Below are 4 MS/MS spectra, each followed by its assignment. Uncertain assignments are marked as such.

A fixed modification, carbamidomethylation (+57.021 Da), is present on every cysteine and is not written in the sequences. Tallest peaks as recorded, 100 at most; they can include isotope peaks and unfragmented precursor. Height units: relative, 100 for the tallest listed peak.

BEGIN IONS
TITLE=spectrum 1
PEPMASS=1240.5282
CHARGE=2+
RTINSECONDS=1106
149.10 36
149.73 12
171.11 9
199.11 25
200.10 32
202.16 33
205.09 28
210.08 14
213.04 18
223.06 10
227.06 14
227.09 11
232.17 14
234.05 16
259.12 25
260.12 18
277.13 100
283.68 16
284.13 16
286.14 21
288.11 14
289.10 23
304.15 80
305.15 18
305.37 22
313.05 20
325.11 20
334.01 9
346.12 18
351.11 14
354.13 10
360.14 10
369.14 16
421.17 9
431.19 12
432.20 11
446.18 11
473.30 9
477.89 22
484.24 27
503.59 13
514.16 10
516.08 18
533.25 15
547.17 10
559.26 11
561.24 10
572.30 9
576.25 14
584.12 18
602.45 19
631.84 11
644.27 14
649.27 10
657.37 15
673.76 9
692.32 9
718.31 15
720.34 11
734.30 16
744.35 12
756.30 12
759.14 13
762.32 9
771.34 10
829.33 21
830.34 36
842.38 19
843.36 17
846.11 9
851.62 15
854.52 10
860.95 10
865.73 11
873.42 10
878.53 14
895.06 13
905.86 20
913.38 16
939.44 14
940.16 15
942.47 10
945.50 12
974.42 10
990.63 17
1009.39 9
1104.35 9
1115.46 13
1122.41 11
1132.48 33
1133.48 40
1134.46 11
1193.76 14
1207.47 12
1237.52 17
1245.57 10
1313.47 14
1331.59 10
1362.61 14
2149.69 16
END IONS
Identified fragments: 304.15 -> y3 | 432.20 -> y4 | 649.27 -> y6 | 1132.48 -> y11 | 1245.57 -> y12 | 576.25 -> b6 | 762.32 -> b8 | 1122.41 -> b11 | 286.14 -> y3-H2O | 744.35 -> y7-H2O | 1115.46 -> y11-NH3 | 305.15 -> y3 isotope | 1133.48 -> y11 isotope
Suggested sequence: SASCGLGEECALLPSGEIGCQPTS
P(correct): 0.90
PTMs: only the fixed ones
Mass error: -9.9 ppm
Intensity explained: 17%

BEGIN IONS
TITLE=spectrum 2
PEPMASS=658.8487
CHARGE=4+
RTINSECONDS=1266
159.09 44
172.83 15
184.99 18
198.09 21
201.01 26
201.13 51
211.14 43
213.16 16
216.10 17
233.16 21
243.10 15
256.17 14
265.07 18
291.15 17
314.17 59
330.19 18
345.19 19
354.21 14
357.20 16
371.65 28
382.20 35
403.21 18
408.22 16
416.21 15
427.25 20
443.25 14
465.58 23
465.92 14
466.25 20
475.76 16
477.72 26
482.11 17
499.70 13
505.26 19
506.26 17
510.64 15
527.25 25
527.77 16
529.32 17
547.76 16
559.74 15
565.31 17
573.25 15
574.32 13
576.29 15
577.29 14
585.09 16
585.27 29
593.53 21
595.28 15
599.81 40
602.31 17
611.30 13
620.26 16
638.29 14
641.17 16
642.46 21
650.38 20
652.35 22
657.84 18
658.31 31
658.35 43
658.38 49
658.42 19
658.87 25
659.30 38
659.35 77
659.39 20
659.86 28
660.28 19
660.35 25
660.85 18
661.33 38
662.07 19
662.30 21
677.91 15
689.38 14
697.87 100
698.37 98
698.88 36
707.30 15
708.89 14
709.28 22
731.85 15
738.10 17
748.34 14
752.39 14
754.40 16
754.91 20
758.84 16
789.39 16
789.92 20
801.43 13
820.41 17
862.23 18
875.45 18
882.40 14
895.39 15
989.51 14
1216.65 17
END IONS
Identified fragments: 599.81 -> y12++ | 697.87 -> y14++ | 465.58 -> y14+++ | 754.40 -> y15++ | 789.92 -> y16++ | 382.20 -> b4 | 505.26 -> y10-NH3++ | 354.21 -> a4 | 465.92 -> y14+++ isotope | 466.25 -> y14+++ 2nd isotope | 698.37 -> y14++ isotope | 698.88 -> y14++ 2nd isotope | 754.91 -> y15++ isotope
Suggested sequence: GPQVTVDGEAVALPVATAHVSVTAEGR via the M+1 peak
P(correct): 0.60

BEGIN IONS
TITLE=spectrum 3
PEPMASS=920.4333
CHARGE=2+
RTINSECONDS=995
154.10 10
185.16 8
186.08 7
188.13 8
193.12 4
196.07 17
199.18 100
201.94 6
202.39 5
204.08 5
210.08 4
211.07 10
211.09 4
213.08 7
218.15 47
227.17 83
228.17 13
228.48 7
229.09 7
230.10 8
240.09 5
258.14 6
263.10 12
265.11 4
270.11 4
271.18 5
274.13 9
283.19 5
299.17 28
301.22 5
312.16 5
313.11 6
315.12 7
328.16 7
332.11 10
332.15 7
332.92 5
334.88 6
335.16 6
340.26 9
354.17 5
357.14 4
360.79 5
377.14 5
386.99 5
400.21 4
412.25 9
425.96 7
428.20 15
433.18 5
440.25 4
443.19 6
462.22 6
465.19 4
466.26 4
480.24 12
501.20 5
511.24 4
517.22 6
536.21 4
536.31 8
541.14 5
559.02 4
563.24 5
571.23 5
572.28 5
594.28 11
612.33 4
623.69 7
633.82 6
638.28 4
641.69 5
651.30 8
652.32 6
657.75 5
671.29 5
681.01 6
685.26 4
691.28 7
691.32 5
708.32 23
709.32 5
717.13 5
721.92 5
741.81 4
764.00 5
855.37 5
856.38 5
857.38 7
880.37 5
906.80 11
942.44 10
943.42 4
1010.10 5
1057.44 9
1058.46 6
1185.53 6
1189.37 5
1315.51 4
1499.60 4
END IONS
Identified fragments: 218.15 -> y2 | 480.24 -> y4 | 594.28 -> y5 | 651.30 -> y6 | 708.32 -> y7 | 855.37 -> y8 | 428.20 -> y8++ | 942.44 -> y9 | 1057.44 -> y10 | 1185.53 -> y11 | 657.75 -> y12++ | 1499.60 -> y14 | 227.17 -> b2 | 340.26 -> b3 | 462.22 -> y4-H2O | 691.32 -> y7-NH3 | 741.81 -> y14-NH3++ | 199.18 -> a2 | 186.08 -> GQ internal | 229.09 -> GGN internal | 263.10 -> FD internal | 299.17 -> IGQ internal | 315.12 -> GQE internal | 377.14 -> NFD internal | 412.25 -> IIGQ internal | 228.17 -> b2 isotope | 709.32 -> y7 isotope | 856.38 -> y8 isotope | 1058.46 -> y10 isotope
Suggested sequence: IIIGQEQDSFGGNFDAK via the M+1 peak
P(correct): 0.95
PTMs: none
Intensity explained: 53%

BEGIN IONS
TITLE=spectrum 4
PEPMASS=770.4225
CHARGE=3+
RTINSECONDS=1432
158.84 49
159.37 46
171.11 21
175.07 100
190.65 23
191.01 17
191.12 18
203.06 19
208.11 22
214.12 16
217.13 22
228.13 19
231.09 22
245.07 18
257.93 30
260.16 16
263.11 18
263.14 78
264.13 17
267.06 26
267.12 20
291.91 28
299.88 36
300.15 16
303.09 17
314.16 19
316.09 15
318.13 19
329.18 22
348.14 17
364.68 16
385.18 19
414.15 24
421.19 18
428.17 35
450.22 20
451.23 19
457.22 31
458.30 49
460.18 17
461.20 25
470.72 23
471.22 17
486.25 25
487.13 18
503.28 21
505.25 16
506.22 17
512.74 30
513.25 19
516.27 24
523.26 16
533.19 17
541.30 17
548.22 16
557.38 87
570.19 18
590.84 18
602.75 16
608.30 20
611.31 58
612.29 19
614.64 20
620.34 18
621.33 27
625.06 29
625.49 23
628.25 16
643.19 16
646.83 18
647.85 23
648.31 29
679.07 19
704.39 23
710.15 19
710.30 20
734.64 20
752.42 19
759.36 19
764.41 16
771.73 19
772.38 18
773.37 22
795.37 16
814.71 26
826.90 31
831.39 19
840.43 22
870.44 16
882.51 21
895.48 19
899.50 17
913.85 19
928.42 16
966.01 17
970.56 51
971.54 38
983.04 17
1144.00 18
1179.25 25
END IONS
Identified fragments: 458.30 -> y4 | 557.38 -> y5 | 899.50 -> y8 | 970.56 -> y9 | 203.06 -> b2 | 460.18 -> b5 | 421.19 -> b8++ | 470.72 -> b9++ | 620.34 -> b12++ | 826.90 -> b16++ | 882.51 -> y8-NH3 | 611.31 -> b12-H2O++ | 175.07 -> a2 | 764.41 -> prec-NH3+++ | 471.22 -> b9++ isotope | 971.54 -> y9 isotope
Suggested sequence: DSAGEPQRVVVTVADQVVVLAR via the M+1 peak
P(correct): 0.80

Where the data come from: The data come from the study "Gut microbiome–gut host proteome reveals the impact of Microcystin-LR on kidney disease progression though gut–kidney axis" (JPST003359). The study asks how the cyanotoxin microcystin-LR affects chronic kidney disease progression through the gut–kidney axis, using gut microbiome and gut host proteome profiling. Animals were in four groups: control, microcystin-LR exposure, adenine-induced kidney disease, and adenine plus microcystin-LR, with repeat injections per animal. Digestion protease: trypsin.